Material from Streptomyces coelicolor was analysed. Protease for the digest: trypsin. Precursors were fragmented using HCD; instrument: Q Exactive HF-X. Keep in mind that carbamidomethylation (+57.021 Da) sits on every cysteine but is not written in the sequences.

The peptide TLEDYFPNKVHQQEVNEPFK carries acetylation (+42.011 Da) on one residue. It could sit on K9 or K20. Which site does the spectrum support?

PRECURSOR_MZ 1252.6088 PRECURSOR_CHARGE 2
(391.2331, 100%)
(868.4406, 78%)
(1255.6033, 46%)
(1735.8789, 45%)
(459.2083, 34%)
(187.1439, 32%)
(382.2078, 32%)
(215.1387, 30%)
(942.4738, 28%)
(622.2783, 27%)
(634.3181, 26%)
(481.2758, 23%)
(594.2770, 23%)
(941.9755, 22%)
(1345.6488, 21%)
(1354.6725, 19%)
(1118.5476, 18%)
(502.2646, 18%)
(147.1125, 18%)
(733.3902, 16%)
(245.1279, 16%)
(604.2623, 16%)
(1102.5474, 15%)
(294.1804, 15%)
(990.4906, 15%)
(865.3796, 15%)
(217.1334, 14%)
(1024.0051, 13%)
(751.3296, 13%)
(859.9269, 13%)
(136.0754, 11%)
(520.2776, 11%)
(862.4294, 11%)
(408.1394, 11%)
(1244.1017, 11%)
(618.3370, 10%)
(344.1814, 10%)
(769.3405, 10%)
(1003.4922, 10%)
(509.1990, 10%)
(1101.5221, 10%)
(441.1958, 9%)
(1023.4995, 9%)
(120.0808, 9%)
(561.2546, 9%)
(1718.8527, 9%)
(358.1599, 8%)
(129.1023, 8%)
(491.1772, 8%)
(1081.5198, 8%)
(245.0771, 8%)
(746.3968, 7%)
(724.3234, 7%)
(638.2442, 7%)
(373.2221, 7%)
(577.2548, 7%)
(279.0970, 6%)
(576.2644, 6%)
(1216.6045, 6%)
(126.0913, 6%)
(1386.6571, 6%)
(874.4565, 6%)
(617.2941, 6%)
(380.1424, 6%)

The modification is assigned to K9: TLEDYFPNK[+42.0106]VHQQEVNEPFK. It is K9, and not K20, that fits y3 at 391.2331, y5 at 634.3181 and y10 at 1255.6033.

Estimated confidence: 99%
Matched peaks:
- 391.23: y3
- 868.44: y14^2
- 1255.60: y10
- 1735.88: y14
- 459.21: b4
- 187.14: a2
- 382.21: int(PNK[+42.0106])
- 215.14: b2
- 942.47: y15^2 iso1
- 634.32: y5
- 481.28: int(PNK[+42.0106]V)
- 941.98: y15^2
- 1354.67: y11
- 1118.55: y9
- 502.26: y4-H2O
- 147.11: y1
- 733.39: y6
- 245.13: int(FP)
- 604.26: b5-H2O
- 294.18: y2
- 990.49: y8
- 217.13: int(FP-CO)
- 1024.01: y16^2 iso1
- 751.33: b6-H2O
- 859.93: y14-NH3^2
- 136.08: Imm-Y
- 520.28: y4
- 862.43: y7
- 408.14: int(EDY)
- 1244.10: parent-NH3^2
- 618.34: int(PNK[+42.0106]VH)
- 344.18: b3
- 769.34: b6
- 1101.52: y9-NH3
- 441.20: b4-H2O
- 1023.50: y16^2
- 120.08: Imm-F
- 1718.85: y14-NH3
- 358.16: int(LED)
- 129.10: y1-H2O
- 245.08: int(ED)
- 746.40: int(PNK[+42.0106]VHQ)
- 373.22: y3-H2O
- 279.10: int(DY)
- 126.09: Imm-K(ac)-NH3
- 1386.66: b11
- 617.29: y5-NH3